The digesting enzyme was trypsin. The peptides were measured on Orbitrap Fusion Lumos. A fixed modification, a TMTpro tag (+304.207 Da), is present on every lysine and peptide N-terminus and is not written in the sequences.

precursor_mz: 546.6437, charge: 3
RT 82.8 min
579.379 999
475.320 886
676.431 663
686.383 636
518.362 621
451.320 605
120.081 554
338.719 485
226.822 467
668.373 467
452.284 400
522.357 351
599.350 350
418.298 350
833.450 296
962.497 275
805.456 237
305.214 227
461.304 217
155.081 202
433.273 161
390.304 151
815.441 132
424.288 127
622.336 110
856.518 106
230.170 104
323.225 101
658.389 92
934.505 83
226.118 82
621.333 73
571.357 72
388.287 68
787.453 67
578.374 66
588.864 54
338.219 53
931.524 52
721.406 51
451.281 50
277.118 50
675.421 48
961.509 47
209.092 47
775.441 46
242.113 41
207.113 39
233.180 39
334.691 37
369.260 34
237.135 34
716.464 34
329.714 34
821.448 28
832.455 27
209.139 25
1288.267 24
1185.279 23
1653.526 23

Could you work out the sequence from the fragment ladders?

Neutral precursor mass: 1636.909 Da, from m/z 546.6437 at charge 3+.

Take water plus a proton (19.018) as the start and read the y series from the C-terminus:
y1 451.320: +432.302 = K(+304.21)
y2 522.357: +71.037 = A
y3 579.379: +57.022 = G
y4 676.431: +97.052 = P
Intact peptide (MH+) less the final y ion: 961.49 = an unread stretch

b series | from N-terminus | start H+ (1.007):
b1 452.284: +451.277 = F with the terminal +304.21
b2 599.350: +147.066 = F
b3 686.383: +87.033 = S
b4 833.450: +147.067 = F
b5 962.497: +129.047 = E

FFSFEPGAK matches; calculated mass 1636.911 Da.

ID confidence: very strong
Assigned peaks:
| m/z | ion |
|---|---|
| 451.32 | y1 +K |
| 522.36 | y2 +A |
| 579.38 | y3 +G |
| 676.43 | y4 +P |
| 338.72 | y4²⁺ |
| 452.28 | b1 +F |
| 599.35 | b2 +F |
| 686.38 | b3 +S |
| 833.45 | b4 +F |
| 962.50 | b5 +E |
| 668.37 | b3-H2O |
| 815.44 | b4-H2O |
| 424.29 | a1 |
| 571.36 | a2 |
| 658.39 | a3 |
| 805.46 | a4 |
| 934.51 | a5 |
| 155.08 | int(PG) |
| 226.12 | int(PGA) |
| 277.12 | int(FE) |
| 120.08 | Imm-F |
| 305.21 | intact tag |